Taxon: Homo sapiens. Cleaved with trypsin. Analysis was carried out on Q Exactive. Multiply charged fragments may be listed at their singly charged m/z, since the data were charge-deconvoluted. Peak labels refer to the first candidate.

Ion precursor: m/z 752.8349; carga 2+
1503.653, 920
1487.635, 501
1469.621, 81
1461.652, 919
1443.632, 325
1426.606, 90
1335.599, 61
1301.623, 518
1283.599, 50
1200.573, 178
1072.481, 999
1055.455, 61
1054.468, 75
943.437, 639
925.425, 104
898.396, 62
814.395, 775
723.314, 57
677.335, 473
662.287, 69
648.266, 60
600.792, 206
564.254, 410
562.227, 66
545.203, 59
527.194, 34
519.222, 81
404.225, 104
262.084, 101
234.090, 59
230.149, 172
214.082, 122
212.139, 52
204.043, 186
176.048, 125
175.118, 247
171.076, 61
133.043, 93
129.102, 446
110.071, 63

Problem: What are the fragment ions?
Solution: {"110.071": "imm H", "133.043": "imm C(cam)", "175.118": "y1", "176.048": "a1", "204.043": "b1", "212.139": "internal TK-H2O", "230.149": "internal TK", "234.090": "internal C(+57.02)T-CO", "262.084": "internal C(+57.02)T", "404.225": "y3", "545.203": "b4-NH3", "562.227": "b4", "564.254": "y4", "600.792": "y9++", "677.335": "y5", "814.395": "y6", "925.425": "y7-H2O", "943.437": "y7", "1054.468": "y8-H2O", "1055.455": "y8-NH3", "1072.481": "y8", "1200.573": "y9", "1301.623": "y10"}

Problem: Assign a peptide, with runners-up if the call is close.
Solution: (+43.01)-C(+57.02)TKEEHLC(+57.02)TQR
Estimated confidence: 90%
Not ruled out: n/a

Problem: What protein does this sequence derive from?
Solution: Isoform 2 of Tropomyosin alpha-3 chain (TPM3, P06753-2), residues 226 to 236.